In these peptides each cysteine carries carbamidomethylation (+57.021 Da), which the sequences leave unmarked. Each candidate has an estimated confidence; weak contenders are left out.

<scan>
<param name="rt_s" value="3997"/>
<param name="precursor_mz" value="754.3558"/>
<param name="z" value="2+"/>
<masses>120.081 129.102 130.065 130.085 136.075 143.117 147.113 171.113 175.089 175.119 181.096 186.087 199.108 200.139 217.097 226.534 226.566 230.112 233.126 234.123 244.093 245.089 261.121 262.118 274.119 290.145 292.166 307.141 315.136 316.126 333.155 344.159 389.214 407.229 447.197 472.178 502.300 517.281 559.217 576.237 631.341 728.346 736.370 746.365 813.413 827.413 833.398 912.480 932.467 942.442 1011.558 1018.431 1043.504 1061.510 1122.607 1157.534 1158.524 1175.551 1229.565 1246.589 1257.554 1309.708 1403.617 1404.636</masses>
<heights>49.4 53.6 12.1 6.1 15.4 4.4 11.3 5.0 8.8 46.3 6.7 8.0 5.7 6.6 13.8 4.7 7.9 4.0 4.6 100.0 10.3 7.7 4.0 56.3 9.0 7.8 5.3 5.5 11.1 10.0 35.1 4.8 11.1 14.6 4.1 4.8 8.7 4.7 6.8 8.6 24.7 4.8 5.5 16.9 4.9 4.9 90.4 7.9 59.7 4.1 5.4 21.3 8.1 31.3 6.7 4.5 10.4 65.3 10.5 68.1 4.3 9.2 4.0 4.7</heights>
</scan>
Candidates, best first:
1. NFANEVSDEIVDR	99%
Modified residues: none; Intensity explained: 70%; From protein: Oligoendopeptidase F (Ferpe_1520, H9UDJ5); Species: Fervidobacterium pennivorans
Annotated peaks: 175.12 is y(1) +R | 290.15 is y(2) +D | 389.21 is y(3) +V | 502.30 is y(4) +I | 631.34 is y(5) +E | 746.37 is y(6) +D | 833.40 is y(7) +S | 932.47 is y(8) +V | 1061.51 is y(9) +E | 1175.55 is y(10) +N | 1246.59 is y(11) +A | 262.12 is b(2) +NF | 333.16 is b(3) +A | 447.20 is b(4) +N | 576.24 is b(5) +E | 1043.50 is y(9)-H2O | 1157.53 is y(10)-H2O | 1158.52 is y(10)-NH3 | 1229.57 is y(11)-NH3 | 245.09 is b(2)-NH3 | 316.13 is b(3)-NH3 | 559.22 is b(5)-NH3 | 234.12 is a(2) | 186.09 is internal AN | 244.09 is internal NE | 120.08 is Imm-F

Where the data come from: The sample was taken from Fervidobacterium pennivorans DSM 9078. The proteins had been digested by trypsin. Note that the instrument was Orbitrap Exploris 480.